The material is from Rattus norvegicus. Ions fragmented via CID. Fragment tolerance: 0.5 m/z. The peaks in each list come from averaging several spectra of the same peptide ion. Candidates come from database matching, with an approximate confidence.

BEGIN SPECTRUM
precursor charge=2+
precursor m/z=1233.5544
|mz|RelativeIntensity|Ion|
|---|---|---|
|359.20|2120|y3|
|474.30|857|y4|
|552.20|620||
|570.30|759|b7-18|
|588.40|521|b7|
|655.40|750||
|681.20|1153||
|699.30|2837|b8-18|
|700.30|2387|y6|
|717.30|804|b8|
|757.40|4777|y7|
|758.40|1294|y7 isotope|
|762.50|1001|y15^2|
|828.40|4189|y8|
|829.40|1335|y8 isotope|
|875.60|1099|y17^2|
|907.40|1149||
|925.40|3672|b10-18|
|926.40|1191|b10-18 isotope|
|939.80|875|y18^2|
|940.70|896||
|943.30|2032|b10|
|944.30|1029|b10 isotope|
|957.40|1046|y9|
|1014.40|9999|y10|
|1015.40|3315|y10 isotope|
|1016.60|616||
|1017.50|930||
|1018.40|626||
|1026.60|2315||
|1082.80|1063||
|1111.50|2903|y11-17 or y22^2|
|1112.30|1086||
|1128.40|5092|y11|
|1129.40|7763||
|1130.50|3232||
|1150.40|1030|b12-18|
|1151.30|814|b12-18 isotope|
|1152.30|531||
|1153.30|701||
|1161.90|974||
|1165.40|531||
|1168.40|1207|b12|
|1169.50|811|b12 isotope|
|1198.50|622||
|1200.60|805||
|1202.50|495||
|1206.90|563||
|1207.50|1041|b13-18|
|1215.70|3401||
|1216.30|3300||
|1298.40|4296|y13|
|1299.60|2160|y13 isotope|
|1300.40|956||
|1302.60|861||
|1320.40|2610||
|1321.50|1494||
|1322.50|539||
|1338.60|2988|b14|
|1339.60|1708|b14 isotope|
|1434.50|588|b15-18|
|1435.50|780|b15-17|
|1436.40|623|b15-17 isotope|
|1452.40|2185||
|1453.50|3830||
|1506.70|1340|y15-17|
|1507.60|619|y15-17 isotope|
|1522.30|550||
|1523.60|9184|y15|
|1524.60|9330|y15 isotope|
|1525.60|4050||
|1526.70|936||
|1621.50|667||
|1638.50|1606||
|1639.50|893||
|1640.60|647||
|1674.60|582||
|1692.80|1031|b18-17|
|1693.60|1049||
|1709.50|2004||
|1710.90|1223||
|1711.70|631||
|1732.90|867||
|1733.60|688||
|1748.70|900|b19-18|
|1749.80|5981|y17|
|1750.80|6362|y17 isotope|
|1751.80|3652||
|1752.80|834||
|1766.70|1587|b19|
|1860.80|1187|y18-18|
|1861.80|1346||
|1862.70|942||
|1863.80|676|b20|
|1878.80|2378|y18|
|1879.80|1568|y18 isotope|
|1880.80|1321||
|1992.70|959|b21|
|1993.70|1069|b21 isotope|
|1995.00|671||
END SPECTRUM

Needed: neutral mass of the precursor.
The neutral mass is 2465.094 Da, from (m/z − 1.00728) × 2.

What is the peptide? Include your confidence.
SGTGIGDEPEPQGLNGEAGPEDPSR - 99%

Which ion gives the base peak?
What appears at m/z 1014.40 is y10, namely the last 10 residues (GEAGPEDPSR), charge 1+.

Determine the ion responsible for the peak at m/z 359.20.
The peak at m/z 359.20 is assigned to y3, which represents the last 3 residues (PSR), charge 1+.

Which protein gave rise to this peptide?
Protein phosphatase 1G (Ppm1g, F1LNI5), residues 173 to 197.

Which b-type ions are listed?
b7, b8, b10, b12, b14, b19, b20 and b21.